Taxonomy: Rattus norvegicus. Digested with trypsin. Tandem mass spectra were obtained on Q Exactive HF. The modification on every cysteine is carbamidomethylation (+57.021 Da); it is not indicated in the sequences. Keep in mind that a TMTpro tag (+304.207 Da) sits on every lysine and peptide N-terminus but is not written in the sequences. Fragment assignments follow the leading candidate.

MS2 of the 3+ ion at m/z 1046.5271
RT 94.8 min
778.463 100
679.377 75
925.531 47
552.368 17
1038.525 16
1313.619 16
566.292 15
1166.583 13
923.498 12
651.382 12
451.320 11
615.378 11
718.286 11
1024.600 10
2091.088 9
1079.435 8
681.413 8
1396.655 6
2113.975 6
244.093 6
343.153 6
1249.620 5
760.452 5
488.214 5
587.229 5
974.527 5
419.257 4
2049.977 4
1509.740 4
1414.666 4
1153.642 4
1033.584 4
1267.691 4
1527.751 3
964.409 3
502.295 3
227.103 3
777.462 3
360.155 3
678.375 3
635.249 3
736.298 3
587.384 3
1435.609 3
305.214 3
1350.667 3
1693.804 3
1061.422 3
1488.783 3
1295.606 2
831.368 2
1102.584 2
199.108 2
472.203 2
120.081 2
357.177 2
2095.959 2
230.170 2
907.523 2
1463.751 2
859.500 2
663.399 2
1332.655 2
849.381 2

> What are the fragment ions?
y1 451.320; y2 552.368; y3 681.413; y4 778.463; y5 925.531; y6 1024.600; y7 1153.642; y8 1267.691; b1 419.257; b2 566.292; b3 679.377; b5 923.498; b6 1038.525; b7 1166.583; b8 1313.619; b9 1414.666; b10 1527.751; b15 2113.975; y3-H2O 663.399; y4-H2O 760.452; y5-H2O 907.523; b2-CH4SO 502.295; b3-CH4SO 615.378; b5-CH4SO 859.500; b6-CH4SO 974.527; b7-CH4SO 1102.584; b8-CH4SO 1249.620; b8-H2O 1295.606; b9-CH4SO 1350.667; b9-H2O 1396.655; b10-CH4SO 1463.751; b10-H2O 1509.740; b12-CH4SO 1693.804; b15-CH4SO 2049.977; b15-H2O 2095.959; a3 651.382; int(PE-CO) 199.108; int(PE) 227.103; int(DQ) 244.093; int(LNE) 357.177; int(PFD) 360.155; int(DLNE) 472.203; int(PFDQ) 488.214; int(PFDQM(ox)) 635.249; int(PFDQM(ox)T) 736.298; imm F 120.081; tag ion 305.214

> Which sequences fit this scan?
NM(ox)IPFDQM(ox)TIDDLNEVFPETK [secure]

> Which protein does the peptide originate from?
ATP synthase peripheral stalk subunit d, mitochondrial (Atp5pd, P31399), residues 124 to 144.

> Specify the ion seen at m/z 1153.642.
The annotation at m/z 1153.642 is y7, which stands for the last 7 residues (EVFPETK), charge 1+.

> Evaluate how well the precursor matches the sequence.
Referenced to the computed m/z of 1046.5271, the error is 0.0 ppm.